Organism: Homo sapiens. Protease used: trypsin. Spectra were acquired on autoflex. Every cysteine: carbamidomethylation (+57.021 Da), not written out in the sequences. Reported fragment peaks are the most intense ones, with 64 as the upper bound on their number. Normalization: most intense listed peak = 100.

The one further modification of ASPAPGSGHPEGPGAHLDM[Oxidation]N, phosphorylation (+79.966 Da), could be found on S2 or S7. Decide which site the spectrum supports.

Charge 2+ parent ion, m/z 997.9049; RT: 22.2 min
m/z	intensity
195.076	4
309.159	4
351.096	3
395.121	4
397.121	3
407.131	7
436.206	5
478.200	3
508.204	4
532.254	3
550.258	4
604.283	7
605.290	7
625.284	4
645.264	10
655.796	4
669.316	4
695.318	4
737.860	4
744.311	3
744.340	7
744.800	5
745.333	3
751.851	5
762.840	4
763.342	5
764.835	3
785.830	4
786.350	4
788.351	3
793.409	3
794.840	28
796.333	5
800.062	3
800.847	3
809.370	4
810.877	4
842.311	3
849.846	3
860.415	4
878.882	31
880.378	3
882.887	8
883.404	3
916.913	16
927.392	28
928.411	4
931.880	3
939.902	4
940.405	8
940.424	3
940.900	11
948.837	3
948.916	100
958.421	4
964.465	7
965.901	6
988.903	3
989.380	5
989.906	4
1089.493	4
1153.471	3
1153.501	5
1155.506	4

Result: site S2, AS[Phospho]PAPGSGHPEGPGAHLDM[Oxidation]N. The ions b4 at 407.131, y16++ at 794.840 and y18++ at 878.882 fit S2 and not S7.

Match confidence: 99%
Identified fragments:
309.159 → b4-H3PO4
395.121 → y3
407.131 → b4
508.204 → y4
550.258 → b7-H3PO4
645.264 → y5
695.318 → b16-H3PO4++
744.311 → b16++
744.340 → b9-H3PO4
751.851 → b17-H3PO4++
762.840 → y16-CH4SO++
763.342 → y16-CH4SO++ isotope
785.830 → y16-H2O++
794.840 → y16++
800.847 → b17++
809.370 → b18-H3PO4++
842.311 → b9
878.882 → y18++
882.887 → b19-H3PO4++
927.392 → y9
931.880 → b19++
948.916 → prec-H3PO4++
965.901 → prec-CH4SO++
988.903 → prec-H2O++
989.380 → prec-NH3++
1089.493 → y11-CH4SO
1153.501 → y11